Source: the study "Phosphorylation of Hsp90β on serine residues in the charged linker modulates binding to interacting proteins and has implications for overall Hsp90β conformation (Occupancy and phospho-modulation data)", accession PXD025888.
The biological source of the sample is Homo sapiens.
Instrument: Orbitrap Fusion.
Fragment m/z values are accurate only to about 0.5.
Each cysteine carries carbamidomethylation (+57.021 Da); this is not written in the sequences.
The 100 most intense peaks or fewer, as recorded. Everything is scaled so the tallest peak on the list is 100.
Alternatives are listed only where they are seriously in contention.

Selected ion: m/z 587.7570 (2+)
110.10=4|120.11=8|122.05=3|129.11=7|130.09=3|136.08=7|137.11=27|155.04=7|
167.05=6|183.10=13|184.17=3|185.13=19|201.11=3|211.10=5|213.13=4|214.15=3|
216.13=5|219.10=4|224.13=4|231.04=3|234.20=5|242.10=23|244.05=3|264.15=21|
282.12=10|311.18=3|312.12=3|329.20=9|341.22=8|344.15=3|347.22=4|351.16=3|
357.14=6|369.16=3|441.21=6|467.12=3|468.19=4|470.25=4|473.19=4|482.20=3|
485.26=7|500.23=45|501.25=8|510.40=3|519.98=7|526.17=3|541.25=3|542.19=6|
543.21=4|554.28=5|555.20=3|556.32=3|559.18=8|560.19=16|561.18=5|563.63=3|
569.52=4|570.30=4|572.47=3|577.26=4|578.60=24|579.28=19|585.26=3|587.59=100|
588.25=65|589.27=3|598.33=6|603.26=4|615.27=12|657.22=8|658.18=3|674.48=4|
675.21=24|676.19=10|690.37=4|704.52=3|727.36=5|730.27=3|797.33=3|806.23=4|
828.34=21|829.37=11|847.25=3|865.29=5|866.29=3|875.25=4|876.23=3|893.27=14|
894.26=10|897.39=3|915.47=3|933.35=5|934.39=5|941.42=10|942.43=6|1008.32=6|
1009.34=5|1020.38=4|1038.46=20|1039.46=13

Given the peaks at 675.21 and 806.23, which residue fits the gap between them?
A gap of 131.02 fits methionine (M), residue mass 131.04.

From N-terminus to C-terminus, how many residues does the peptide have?
Residues: 9.

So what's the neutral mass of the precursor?
The calculation (m/z − 1.00728) × 2 returns 1173.499 Da.

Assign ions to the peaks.
185.13 is y1 +R[+10.0083], 369.16 is y3 +SP, 500.23 is y4 +M, 615.27 is y5 +D, 730.27 is y6 +D, 1008.32 is y8 +DY, 560.19 is b4, 675.21 is b5 +D, 806.23 is b6 +M, 167.05 is y1-H2O, 351.16 is y3-H2O, 482.20 is y4-H2O, 542.19 is b4-H2O, 657.22 is b5-H2O, 875.25 is b7-H2O, 865.29 is a7, 264.15 is y2-H2O or b2-H2O, 282.12 is b2 or y2, 893.27 is b7 or y7, 578.60 is parent-H2O^2, 136.08 is immonium Y, 501.25 is y4+i, 561.18 is b4+i, 676.19 is b5+i, 1009.34 is y8+i

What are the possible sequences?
{"R[+10.0083]DYDDMSPR[+10.0083]": "99%"}

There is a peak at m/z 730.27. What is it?
Ion: y6. m/z: 730.27. Corresponds to the last 6 residues (DDMSPR), charge 1+.

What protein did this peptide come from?
Heterogeneous nuclear ribonucleoprotein K (HNRNPK, P61978), residues 278 to 286.

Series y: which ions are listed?
y1, y3, y4, y5, y6 and y8.